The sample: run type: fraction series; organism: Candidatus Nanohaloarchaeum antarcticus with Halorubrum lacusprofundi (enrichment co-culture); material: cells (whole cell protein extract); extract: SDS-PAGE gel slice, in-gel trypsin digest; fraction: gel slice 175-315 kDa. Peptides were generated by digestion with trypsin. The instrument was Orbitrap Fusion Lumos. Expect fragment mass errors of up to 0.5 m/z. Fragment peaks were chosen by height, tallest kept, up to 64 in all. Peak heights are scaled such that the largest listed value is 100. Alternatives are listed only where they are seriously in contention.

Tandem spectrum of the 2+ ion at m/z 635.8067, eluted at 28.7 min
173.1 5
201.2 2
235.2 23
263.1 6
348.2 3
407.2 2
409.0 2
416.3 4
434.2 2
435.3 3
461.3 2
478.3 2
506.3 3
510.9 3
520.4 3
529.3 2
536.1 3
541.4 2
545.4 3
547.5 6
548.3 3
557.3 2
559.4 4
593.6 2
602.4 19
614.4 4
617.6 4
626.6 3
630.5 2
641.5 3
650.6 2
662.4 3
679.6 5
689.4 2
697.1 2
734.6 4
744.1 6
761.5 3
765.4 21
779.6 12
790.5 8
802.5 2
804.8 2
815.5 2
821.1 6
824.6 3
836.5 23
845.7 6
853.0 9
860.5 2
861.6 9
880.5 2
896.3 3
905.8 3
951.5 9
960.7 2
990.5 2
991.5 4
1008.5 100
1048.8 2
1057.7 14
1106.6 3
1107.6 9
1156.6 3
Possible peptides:
- YVGDAYGE(cam)LAR | low
Peaks accounted for:
235.2 → a2+
263.1 → b2+
407.2 → a4+
435.3 → b4+
478.3 → a5+
506.3 → b5+
545.4 → y4+
602.4 → y5+
765.4 → y6+
836.5 → y7+
951.5 → y8+
990.5 → y9-H2O+
991.5 → y9-NH3+
1008.5 → y9+
1107.6 → y10+